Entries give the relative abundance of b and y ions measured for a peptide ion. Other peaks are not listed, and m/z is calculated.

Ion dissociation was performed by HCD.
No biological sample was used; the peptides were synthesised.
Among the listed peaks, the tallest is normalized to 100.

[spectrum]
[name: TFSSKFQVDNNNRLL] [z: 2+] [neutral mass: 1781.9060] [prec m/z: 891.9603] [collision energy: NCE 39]
m/z | Int. | label
:--- | :--- | :---
249.123 | 62 | b(2)
336.155 | 15 | b(3)
401.287 | 7 | y(3)
515.330 | 10 | y(4)
629.373 | 10 | y(5)
698.351 | 14 | b(6)
743.416 | 100 | y(6)
826.409 | 3 | b(7)
826.413 | 3 | b(14)^2
858.443 | 50 | y(7)
957.511 | 48 | y(8)
1085.570 | 58 | y(9)
1232.638 | 90 | y(10)
1360.733 | 11 | y(11)
1447.765 | 10 | y(12)
1534.797 | 15 | y(13)

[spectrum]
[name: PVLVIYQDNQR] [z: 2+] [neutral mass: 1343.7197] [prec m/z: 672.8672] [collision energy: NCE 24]
m/z | Int. | label
:--- | :--- | :---
175.119 | 43 | y(1)
197.128 | 100 | b(2)
310.213 | 73 | b(3)
409.281 | 80 | b(4)
518.265 | 15 | y(8)^2
522.365 | 35 | b(5)
532.247 | 23 | y(4)
660.306 | 80 | y(5)
823.369 | 86 | y(6)
936.453 | 74 | y(7)
1035.522 | 46 | y(8)
1148.606 | 41 | y(9)

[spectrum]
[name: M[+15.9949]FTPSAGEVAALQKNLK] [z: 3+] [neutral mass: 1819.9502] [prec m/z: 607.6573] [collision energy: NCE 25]
m/z | Int. | label
:--- | :--- | :---
147.113 | 1 | y(1)
260.197 | 1 | y(2)
295.111 | 32 | b(2)
315.700 | 1 | y(5)^2
372.242 | 1 | y(6)^2
374.240 | 1 | y(3)
396.159 | 17 | b(3)
407.761 | 1 | y(7)^2
443.279 | 2 | y(8)^2
492.814 | 2 | y(9)^2
493.212 | 1 | b(4)
502.335 | 1 | y(4)
557.335 | 1 | y(10)^2
580.244 | 1 | b(5)
585.846 | 4 | y(11)^2
621.364 | 3 | y(12)^2
630.393 | 2 | y(5)
651.281 | 1 | b(6)
664.880 | 5 | y(13)^2
708.302 | 1 | b(7)
713.407 | 100 | y(14)^2
743.477 | 3 | y(6)
763.930 | 46 | y(15)^2
781.388 | 1 | b(15)^2
814.515 | 3 | y(7)
837.345 | 2 | b(8)
837.465 | 7 | y(16)^2
885.552 | 4 | y(8)
936.413 | 1 | b(9)
984.620 | 1 | y(9)
1007.450 | 1 | b(10)
1078.487 | 1 | b(11)
1113.663 | 1 | y(10)
1170.684 | 1 | y(11)
1241.721 | 1 | y(12)

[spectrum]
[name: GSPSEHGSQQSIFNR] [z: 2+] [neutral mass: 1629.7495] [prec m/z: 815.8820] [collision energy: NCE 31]
m/z | Int. | label
:--- | :--- | :---
175.119 | 11 | y(1)
436.230 | 13 | y(3)
587.292 | 40 | y(10)^2
595.247 | 20 | b(6)
636.346 | 10 | y(5)
651.813 | 7 | y(11)^2
743.855 | 100 | y(13)^2
764.405 | 7 | y(6)
787.371 | 17 | y(14)^2
892.464 | 9 | y(7)
979.496 | 13 | y(8)
995.418 | 8 | b(10)
1036.517 | 78 | y(9)
1173.576 | 24 | y(10)
1389.651 | 10 | y(12)

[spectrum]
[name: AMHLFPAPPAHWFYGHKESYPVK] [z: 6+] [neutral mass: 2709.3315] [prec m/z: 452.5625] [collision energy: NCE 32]
m/z | Int. | label
:--- | :--- | :---
147.113 | 31 | y(1)
172.121 | 7 | y(3)^2
246.181 | 10 | y(2)
340.144 | 100 | b(3)
343.234 | 26 | y(3)
349.178 | 7 | b(6)^2
403.208 | 16 | y(10)^3
453.228 | 32 | b(4)
494.267 | 3 | y(8)^2
522.777 | 3 | y(9)^2
559.944 | 8 | y(13)^3
593.329 | 6 | y(5)
600.296 | 30 | b(5)
604.309 | 4 | y(10)^2
615.974 | 14 | y(15)^3
648.325 | 14 | y(16)^3
677.843 | 7 | y(11)^2
722.372 | 7 | y(6)
770.883 | 6 | y(12)^2
923.457 | 4 | y(15)^2

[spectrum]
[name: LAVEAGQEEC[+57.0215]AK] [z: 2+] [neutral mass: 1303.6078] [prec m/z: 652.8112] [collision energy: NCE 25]
m/z | Int. | label
:--- | :--- | :---
147.113 | 12 | y(1)
185.128 | 70 | b(2)
218.150 | 4 | y(2)
284.197 | 35 | b(3)
378.181 | 13 | y(3)
413.239 | 25 | b(4)
446.695 | 5 | y(8)^2
484.277 | 15 | b(5)
507.223 | 11 | y(4)
511.216 | 11 | y(9)^2
541.298 | 3 | b(6)
560.751 | 64 | y(10)^2
596.269 | 7 | y(11)^2
636.266 | 20 | y(5)
669.357 | 3 | b(7)
764.324 | 14 | y(6)
821.346 | 100 | y(7)
892.383 | 87 | y(8)
1021.425 | 68 | y(9)
1120.494 | 24 | y(10)
1191.531 | 9 | y(11)

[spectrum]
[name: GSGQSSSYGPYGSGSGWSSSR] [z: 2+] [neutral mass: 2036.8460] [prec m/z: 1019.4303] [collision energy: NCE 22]
m/z | Int. | label
:--- | :--- | :---
175.119 | 9 | y(1)
262.151 | 8 | y(2)
330.141 | 11 | b(4)
349.183 | 18 | y(3)
417.173 | 16 | b(5)
436.215 | 34 | y(4)
504.205 | 10 | b(6)
591.237 | 10 | b(7)
622.294 | 6 | y(5)
679.316 | 17 | y(6)
754.300 | 28 | b(8)
766.348 | 8 | y(7)
811.322 | 21 | b(9)
823.369 | 29 | y(8)
854.864 | 7 | y(17)^2
910.401 | 18 | y(9)
918.893 | 7 | y(18)^2
947.404 | 23 | y(19)^2
967.423 | 42 | y(10)
990.920 | 7 | y(20)^2
1071.438 | 17 | b(11)
1215.491 | 8 | b(13)
1227.539 | 56 | y(12)
1284.560 | 100 | y(13)
1359.545 | 6 | b(15)
1447.624 | 35 | y(14)
1534.656 | 22 | y(15)
1602.646 | 6 | b(17)
1621.688 | 17 | y(16)
1708.720 | 8 | y(17)